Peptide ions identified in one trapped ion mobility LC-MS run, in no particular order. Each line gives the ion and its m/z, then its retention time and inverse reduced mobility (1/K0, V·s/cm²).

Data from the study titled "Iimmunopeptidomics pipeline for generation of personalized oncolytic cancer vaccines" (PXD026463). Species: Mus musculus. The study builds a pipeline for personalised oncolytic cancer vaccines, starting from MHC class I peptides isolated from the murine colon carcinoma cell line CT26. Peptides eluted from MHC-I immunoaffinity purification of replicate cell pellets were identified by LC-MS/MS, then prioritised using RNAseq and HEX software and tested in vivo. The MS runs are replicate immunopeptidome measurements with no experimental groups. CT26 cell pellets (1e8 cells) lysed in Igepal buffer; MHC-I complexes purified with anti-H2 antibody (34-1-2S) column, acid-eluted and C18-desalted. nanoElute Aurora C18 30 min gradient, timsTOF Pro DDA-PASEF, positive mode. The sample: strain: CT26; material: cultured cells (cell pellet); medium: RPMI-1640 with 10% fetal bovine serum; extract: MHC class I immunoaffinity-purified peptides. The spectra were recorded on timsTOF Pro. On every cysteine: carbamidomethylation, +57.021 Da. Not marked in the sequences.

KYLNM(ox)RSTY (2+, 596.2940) RT 9.6 min; 1/K0 = 0.939
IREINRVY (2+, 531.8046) RT 11.6 min; 1/K0 = 0.904
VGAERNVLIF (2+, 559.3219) RT 22.4 min; 1/K0 = 0.876
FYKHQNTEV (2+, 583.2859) RT 8.5 min; 1/K0 = 0.927
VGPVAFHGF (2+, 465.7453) RT 20.9 min; 1/K0 = 0.827
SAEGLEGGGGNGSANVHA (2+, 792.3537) RT 11.8 min; 1/K0 = 1.058
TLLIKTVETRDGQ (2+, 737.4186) RT 15.0 min; 1/K0 = 1.061
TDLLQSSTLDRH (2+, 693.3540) RT 15.3 min; 1/K0 = 1.025
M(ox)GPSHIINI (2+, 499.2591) RT 17.3 min; 1/K0 = 0.842
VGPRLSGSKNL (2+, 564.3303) RT 10.9 min; 1/K0 = 0.919
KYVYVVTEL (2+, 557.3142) RT 21.1 min; 1/K0 = 0.912
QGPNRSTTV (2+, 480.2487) RT 0.2 min; 1/K0 = 0.819
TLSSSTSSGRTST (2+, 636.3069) RT 3.2 min; 1/K0 = 0.946
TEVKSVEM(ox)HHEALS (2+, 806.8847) RT 9.7 min; 1/K0 = 1.081
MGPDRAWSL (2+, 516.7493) RT 19.8 min; 1/K0 = 0.862
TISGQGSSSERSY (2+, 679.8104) RT 9.6 min; 1/K0 = 0.979
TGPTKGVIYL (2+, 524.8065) RT 19.5 min; 1/K0 = 0.868
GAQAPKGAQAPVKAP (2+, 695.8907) RT 10.0 min; 1/K0 = 1.090
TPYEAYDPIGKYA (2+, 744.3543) RT 20.8 min; 1/K0 = 1.041
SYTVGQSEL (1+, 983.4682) RT 17.4 min; 1/K0 = 0.740
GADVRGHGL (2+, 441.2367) RT 11.5 min; 1/K0 = 0.814
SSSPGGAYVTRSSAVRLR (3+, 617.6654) RT 12.4 min; 1/K0 = 0.943
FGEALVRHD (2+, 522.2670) RT 15.9 min; 1/K0 = 0.904
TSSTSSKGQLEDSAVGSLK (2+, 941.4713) RT 13.0 min; 1/K0 = 1.178
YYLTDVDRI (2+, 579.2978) RT 21.2 min; 1/K0 = 0.931
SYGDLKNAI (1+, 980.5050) RT 16.4 min; 1/K0 = 1.052
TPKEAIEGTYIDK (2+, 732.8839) RT 13.4 min; 1/K0 = 1.043
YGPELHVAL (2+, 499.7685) RT 21.3 min; 1/K0 = 0.865
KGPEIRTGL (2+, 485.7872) RT 11.6 min; 1/K0 = 0.865
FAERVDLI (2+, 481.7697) RT 20.8 min; 1/K0 = 0.849
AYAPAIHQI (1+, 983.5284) RT 15.7 min; 1/K0 = 1.142
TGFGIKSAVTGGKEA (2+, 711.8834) RT 13.7 min; 1/K0 = 1.032
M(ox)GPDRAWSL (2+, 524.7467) RT 17.6 min; 1/K0 = 0.858
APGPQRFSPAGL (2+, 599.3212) RT 17.3 min; 1/K0 = 0.923
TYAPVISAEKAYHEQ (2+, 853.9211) RT 15.3 min; 1/K0 = 1.194
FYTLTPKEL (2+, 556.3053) RT 21.2 min; 1/K0 = 0.920
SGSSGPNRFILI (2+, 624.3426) RT 23.1 min; 1/K0 = 0.950
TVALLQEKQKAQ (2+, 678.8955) RT 11.3 min; 1/K0 = 1.057
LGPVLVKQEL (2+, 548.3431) RT 20.0 min; 1/K0 = 0.905
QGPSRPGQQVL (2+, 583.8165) RT 11.9 min; 1/K0 = 0.913
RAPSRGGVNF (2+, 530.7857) RT 9.7 min; 1/K0 = 0.877
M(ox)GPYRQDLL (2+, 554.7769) RT 16.1 min; 1/K0 = 0.890
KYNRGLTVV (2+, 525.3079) RT 11.3 min; 1/K0 = 0.902
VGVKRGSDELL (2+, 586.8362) RT 12.9 min; 1/K0 = 0.939
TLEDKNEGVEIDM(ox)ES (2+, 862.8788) RT 16.0 min; 1/K0 = 1.089
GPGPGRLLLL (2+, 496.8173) RT 24.0 min; 1/K0 = 0.882
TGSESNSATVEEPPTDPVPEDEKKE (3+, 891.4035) RT 14.2 min; 1/K0 = 0.998
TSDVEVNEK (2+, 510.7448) RT 4.0 min; 1/K0 = 0.852
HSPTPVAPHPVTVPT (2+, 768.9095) RT 14.6 min; 1/K0 = 1.078
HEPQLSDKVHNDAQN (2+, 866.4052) RT 9.4 min; 1/K0 = 1.097
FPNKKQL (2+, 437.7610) RT 12.0 min; 1/K0 = 0.824
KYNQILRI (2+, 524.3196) RT 16.0 min; 1/K0 = 0.901
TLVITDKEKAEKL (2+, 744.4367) RT 13.0 min; 1/K0 = 1.072
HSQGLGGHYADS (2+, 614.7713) RT 7.9 min; 1/K0 = 0.921
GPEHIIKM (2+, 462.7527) RT 16.1 min; 1/K0 = 0.823
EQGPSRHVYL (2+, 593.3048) RT 11.1 min; 1/K0 = 0.929
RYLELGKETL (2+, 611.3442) RT 17.4 min; 1/K0 = 0.956
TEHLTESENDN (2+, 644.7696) RT 8.8 min; 1/K0 = 0.939
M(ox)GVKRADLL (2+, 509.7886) RT 11.3 min; 1/K0 = 0.884
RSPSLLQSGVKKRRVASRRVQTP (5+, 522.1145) RT 9.3 min; 1/K0 = 0.863